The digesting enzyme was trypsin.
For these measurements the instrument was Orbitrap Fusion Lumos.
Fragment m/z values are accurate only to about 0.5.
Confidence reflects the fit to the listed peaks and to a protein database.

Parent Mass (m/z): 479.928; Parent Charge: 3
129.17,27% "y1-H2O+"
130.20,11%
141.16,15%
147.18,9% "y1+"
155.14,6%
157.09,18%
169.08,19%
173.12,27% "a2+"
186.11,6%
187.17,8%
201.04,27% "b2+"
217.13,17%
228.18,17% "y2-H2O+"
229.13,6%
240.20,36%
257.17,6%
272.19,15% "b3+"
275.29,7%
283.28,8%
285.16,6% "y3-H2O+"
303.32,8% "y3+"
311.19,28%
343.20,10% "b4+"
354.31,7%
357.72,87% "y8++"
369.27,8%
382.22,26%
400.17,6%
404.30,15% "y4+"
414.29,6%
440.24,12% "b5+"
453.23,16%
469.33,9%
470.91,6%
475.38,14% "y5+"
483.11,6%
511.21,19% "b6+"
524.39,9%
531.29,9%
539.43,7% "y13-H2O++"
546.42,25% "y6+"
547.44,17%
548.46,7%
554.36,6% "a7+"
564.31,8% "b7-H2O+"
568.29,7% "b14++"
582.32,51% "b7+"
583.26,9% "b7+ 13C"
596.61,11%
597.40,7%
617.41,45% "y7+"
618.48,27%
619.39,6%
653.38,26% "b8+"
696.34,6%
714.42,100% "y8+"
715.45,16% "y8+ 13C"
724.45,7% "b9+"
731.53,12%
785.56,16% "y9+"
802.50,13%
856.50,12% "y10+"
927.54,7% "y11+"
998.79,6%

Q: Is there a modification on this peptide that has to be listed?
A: No, none to report.

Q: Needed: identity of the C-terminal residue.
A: That is lysine (K).

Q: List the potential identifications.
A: AEAAPAAAAPAAATGVK, near certain, 99%

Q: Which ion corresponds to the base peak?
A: m/z 714.42: y8+, the last 8 residues (PAAATGVK), charge 1+.